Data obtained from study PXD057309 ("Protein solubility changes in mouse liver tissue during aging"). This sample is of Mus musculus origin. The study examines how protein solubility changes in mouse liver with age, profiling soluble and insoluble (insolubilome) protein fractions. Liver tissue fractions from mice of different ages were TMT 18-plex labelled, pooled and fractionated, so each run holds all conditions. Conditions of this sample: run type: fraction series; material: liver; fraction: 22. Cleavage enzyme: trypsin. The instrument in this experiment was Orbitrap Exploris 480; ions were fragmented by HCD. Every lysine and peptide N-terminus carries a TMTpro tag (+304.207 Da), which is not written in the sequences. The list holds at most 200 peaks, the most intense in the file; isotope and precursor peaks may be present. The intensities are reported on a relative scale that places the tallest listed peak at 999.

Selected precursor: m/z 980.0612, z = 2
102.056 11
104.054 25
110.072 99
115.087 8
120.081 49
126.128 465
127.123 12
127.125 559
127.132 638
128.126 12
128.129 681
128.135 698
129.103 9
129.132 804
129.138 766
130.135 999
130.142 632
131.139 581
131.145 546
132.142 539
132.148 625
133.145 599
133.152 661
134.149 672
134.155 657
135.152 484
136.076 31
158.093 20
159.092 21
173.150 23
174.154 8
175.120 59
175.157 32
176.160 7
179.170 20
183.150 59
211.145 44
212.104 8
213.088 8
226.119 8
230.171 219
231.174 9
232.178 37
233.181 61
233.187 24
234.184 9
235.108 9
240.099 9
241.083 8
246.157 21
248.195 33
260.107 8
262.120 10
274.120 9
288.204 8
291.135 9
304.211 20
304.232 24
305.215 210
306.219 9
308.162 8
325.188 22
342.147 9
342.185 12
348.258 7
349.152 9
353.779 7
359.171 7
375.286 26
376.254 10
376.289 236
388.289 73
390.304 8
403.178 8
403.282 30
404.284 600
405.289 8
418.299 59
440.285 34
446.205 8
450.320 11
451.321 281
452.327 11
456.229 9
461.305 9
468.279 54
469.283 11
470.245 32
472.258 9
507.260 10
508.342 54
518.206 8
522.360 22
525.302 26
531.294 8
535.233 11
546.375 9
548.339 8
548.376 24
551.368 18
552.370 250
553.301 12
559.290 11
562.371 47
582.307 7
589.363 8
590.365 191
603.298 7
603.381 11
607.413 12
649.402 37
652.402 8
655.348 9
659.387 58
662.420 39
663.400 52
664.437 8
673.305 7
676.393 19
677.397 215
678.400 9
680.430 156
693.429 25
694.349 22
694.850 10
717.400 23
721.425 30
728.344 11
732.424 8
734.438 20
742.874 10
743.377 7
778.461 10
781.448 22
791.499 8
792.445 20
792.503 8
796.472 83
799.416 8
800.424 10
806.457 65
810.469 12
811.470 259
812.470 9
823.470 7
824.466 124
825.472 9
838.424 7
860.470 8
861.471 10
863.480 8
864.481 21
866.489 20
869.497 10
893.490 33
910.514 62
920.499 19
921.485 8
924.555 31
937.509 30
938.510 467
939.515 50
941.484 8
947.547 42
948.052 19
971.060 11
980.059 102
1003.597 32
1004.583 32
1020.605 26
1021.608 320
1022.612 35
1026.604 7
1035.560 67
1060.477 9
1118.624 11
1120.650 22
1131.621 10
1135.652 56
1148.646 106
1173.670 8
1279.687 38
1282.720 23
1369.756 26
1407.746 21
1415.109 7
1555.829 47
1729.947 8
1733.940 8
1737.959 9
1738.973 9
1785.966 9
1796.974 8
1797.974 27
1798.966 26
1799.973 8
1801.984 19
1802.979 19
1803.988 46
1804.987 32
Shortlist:
- VWSFNPIMQTK	almost certain
Modifications: only the fixed ones; Chemical formula: C79[13C]14H145N17[15N]4O22S; Monoisotopic mass: 1958.0945 Da; Backbone bonds with an ion: 10 of 10; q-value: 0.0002; Source protein: WD repeat-containing protein 91 (Wdr91, Q7TMQ7); Protein positions: 435-445; Observed mass: 1958.108 Da; Order not shown by the fragments: none
Ions assigned:
ion	m/z
M immonium	104.05
F immonium	120.08
reporter ion	126.13
reporter ion	127.12
reporter ion	127.13
reporter ion	127.13
reporter ion	128.13
reporter ion	128.13
reporter ion	128.14
reporter ion	129.13
reporter ion	129.14
reporter ion	130.14
reporter ion	130.14
reporter ion	131.14
reporter ion	131.15
reporter ion	132.14
reporter ion	132.15
reporter ion	133.15
reporter ion	133.15
reporter ion	134.15
reporter ion	134.16
reporter ion	135.15
W immonium	159.09
int. PI-CO	183.15
int. PI	211.15
int. NP	212.10
int. SF	235.11
int. MQ	260.11
int. FN	262.12
int. WS	274.12
whole tag	305.22
whole tag+i	306.22
int. NPI	325.19
int. PIM	342.19
int. SFN	349.15
int. FNP	359.17
a1	376.29
b1	404.28
b1+i	405.29
int. SFNP	446.21
y1	451.32
y1+i	452.33
int. NPIM	456.23
int. PIMQ	470.25
int. FNPI	472.26
int. WSFN	535.23
y2	552.37
a2	562.37
b2	590.37
a3	649.40
b3-H2O	659.39
y3-H2O	662.42
y3-NH3	663.40
b3	677.40
b3+i	678.40
y3	680.43
a4	796.47
b4-H2O	806.46
y4	811.47
y4+i	812.47
b4	824.47
b4+i	825.47
a5	910.51
b5-H2O	920.50
b5-NH3	921.49
y5	924.56
b5	938.51
b5+i	939.52
precursor-H2O²⁺	971.06
precursor²⁺	980.06
y6-H2O	1003.60
y6-NH3	1004.58
y6	1021.61
y6+i	1022.61
b6	1035.56
y7-NH3	1118.62
a7	1120.65
b7-NH3	1131.62
y7	1135.65
b7	1148.65
b8	1279.69
y8	1282.72
y9	1369.76
b9	1407.75
y10	1555.83